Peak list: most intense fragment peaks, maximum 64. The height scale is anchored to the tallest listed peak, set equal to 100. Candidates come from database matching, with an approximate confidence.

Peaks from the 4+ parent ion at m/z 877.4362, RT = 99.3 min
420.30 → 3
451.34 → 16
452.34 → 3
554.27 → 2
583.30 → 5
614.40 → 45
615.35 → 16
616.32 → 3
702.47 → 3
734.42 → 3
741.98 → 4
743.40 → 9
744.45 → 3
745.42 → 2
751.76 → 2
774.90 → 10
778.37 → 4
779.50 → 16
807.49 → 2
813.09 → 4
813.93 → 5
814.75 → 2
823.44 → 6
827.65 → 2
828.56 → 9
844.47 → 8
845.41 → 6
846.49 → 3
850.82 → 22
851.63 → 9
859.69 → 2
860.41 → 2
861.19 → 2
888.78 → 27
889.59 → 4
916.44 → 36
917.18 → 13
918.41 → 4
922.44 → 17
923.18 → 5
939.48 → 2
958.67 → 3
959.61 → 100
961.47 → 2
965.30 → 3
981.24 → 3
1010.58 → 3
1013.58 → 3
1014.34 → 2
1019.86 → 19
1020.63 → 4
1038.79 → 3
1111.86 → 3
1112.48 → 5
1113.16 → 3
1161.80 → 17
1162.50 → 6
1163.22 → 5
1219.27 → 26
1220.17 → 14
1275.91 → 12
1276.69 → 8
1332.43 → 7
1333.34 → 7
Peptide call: [+304.2071]-IANVPNTEEDEHFC[+57.0215]DFVDILTEYK[+304.2071]
Chance of being right: 99%
PTMs: a TMTpro tag on the N-terminus, carbamidomethylation on C14 and a TMTpro tag on K24; Molecular formula: C144[13C]14H238N32[15N]4O51S; Matched intensity: 28%; Cleavages seen: 9 of 23; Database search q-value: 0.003; Protein: Rod cGMP-specific 3',5'-cyclic phosphodiesterase subunit alpha (PDE6A, P16499); Residues: 150-173; Organism: Homo sapiens
Marked peaks:
614.40 → y_2
1219.27 → b_18(2+)
1161.80 → b_17(2+)
615.35 → y_2 13C
451.34 → y_1
1275.91 → b_19(2+)
743.40 → y_3
844.47 → y_4
1332.43 → b_20(2+)
981.24 → b_14(2+)
702.47 → b_4
452.34 → y_1 13C
744.45 → y_3 13C

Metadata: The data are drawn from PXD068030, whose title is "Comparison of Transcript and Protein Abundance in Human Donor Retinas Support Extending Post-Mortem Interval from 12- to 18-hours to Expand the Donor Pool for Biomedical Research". The analysed material came from Homo sapiens. Recorded for this sample: material: retina (macular punch inferior to fovea); mixed in multiplex: post-mortem interval 12 h and 18 h, 7 donors; fraction: high pH fraction 26% acetonitrile. The peptides result from digestion with trypsin. The mass spectrometer used was Orbitrap Eclipse, with CID as the fragmentation method. Fragment masses are of low resolution, good to about 0.5 m/z.